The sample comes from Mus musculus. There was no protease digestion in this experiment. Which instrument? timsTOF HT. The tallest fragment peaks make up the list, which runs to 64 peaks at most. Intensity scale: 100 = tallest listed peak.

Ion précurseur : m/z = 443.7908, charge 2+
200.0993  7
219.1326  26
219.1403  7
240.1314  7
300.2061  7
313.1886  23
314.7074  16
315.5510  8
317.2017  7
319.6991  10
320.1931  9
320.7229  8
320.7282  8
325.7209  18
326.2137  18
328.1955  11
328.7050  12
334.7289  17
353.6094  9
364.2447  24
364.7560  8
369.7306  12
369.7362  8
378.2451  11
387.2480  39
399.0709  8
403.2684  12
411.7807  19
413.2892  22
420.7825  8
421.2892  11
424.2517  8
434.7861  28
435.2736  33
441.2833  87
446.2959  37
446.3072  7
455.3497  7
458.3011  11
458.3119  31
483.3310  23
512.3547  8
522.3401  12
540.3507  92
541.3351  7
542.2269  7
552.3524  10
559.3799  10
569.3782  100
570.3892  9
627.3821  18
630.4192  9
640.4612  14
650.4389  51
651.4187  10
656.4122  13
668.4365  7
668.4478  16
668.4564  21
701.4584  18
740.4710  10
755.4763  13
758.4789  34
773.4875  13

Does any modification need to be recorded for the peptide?
None to report.

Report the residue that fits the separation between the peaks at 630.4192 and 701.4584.
A gap of 71.0392 fits alanine (A), residue mass 71.0371.

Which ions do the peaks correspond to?
y2 at 219.13 | y4 at 446.30 | y5 at 559.38 | y6 at 630.42 | y7 at 701.46 | y8 at 758.48 | b4 at 328.20 | b5 at 441.28 | b6 at 569.38 | b7 at 668.45 | b7^2+ at 334.73 | b8 at 755.48 | b8^2+ at 378.25 | y8-18 at 740.47 | b3-17 at 240.13 | b5-17 at 424.25 | b6-17 at 552.35 | b7-18 at 650.44 | b7-17 at 651.42 | b7-18^2+ at 325.72 | b7-17^2+ at 326.21 | b8-17^2+ at 369.73 | a4 at 300.21 | a5 at 413.29 | p-18^2+ at 434.79 | p-17^2+ at 435.27 | internal-GAAL at 313.19

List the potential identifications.
KGAALKVSI [high]

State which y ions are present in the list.
y2, y4, y5, y6, y7 and y8.

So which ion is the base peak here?
m/z 569.3782 represents b6, namely the first 6 residues (KGAALK), charge 1+.